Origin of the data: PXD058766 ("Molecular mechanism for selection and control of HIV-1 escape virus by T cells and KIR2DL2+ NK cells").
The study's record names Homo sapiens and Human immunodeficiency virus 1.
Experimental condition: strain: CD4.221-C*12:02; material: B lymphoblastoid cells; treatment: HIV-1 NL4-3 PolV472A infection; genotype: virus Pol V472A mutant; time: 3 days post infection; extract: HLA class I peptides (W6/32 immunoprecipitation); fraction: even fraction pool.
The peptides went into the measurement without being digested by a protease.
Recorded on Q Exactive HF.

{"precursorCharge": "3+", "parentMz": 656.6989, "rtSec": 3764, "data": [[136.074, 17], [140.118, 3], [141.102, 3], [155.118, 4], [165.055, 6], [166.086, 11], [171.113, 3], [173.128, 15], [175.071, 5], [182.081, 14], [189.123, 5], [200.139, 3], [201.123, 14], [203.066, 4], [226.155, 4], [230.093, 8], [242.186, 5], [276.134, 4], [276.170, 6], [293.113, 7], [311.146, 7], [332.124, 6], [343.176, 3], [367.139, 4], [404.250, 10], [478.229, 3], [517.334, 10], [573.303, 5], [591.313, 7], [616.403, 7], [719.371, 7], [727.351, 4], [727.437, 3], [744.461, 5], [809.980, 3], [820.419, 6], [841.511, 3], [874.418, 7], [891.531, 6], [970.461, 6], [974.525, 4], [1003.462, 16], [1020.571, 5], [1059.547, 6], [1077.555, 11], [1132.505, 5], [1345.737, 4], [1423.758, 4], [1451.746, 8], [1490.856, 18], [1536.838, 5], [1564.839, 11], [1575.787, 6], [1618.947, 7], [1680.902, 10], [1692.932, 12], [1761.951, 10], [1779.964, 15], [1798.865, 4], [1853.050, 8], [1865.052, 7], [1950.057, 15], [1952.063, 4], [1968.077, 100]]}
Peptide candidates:
1) DSFKLQTKEFQVLKSLG 99%
Elemental formula: C90H146N22O27; Calculated monoisotopic mass: 1967.0728 Da; Precursor mass error: +1.1 ppm; Intensity explained: 57%; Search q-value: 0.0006; Protein match: Beta-galactoside alpha-2,6-sialyltransferase 1 (ST6GAL1, P15907); Location: 36-52; Organism: Homo sapiens
Matched peaks: 171.11 (y2-H2O), 175.07 (a2), 189.12 (y2), 203.07 (b2), 332.12 (b3-H2O), 404.25 (y4), 478.23 (b4), 517.33 (y5), 573.30 (b5-H2O), 591.31 (b5), 616.40 (y6), 719.37 (b6), 727.44 (y7-NH3), 744.46 (y7), 809.98 (y14^2), 820.42 (b7), 891.53 (y8), 1020.57 (y9), 1059.55 (b9-H2O), 1077.56 (b9), 1423.76 (a12), 1451.75 (b12), 1490.86 (y13), 1536.84 (a13), 1564.84 (b13), 1618.95 (y14), 1692.93 (b14), 1761.95 (b15-H2O), 1779.96 (b15), 1853.05 (y16), 1968.08 (prec)